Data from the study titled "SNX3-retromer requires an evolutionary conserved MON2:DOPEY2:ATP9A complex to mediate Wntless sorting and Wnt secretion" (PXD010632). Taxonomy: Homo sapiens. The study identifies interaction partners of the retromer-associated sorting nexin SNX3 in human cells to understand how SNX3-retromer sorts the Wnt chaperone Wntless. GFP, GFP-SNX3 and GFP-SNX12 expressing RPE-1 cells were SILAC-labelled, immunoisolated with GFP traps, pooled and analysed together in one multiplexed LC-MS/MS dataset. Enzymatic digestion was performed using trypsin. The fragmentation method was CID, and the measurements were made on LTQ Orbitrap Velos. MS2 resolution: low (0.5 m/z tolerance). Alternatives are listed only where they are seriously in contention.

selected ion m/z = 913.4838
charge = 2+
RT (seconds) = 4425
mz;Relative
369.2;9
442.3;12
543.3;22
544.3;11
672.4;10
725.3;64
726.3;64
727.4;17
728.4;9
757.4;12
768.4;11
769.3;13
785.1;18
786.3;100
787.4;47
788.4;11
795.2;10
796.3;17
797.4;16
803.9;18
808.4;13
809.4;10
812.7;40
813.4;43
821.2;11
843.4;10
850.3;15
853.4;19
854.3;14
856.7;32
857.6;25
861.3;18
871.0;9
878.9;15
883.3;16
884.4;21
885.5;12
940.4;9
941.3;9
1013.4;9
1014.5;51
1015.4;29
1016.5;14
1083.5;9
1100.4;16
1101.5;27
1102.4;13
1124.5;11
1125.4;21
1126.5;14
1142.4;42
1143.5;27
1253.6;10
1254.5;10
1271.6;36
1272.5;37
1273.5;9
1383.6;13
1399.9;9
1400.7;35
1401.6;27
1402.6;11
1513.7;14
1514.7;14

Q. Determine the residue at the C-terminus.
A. Arginine, written R.

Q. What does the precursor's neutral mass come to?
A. Neutral mass = 2 × (m/z − 1.00728) = 1824.953 Da.

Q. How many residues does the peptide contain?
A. It has 15 residues.

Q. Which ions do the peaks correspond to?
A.
m/z 442.3: y3
m/z 543.3: y4
m/z 672.4: y5
m/z 757.4: y12++
m/z 768.4: y6-H2O
m/z 769.3: y6-NH3
m/z 786.3: y6
m/z 787.4: y6 isotope
m/z 856.7: y14++
m/z 1014.5: y8
m/z 1015.4: y8 isotope
m/z 1142.4: y9
m/z 1143.5: y9 isotope
m/z 1253.6: y10-H2O
m/z 1271.6: y10
m/z 1383.6: y11-NH3
m/z 1400.7: y11
m/z 1401.6: y11 isotope
m/z 1513.7: y12
m/z 1514.7: y12 isotope

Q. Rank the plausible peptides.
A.
1) IAQLEEQLDNETK[+4.0251]ER[+6.0201] (secure)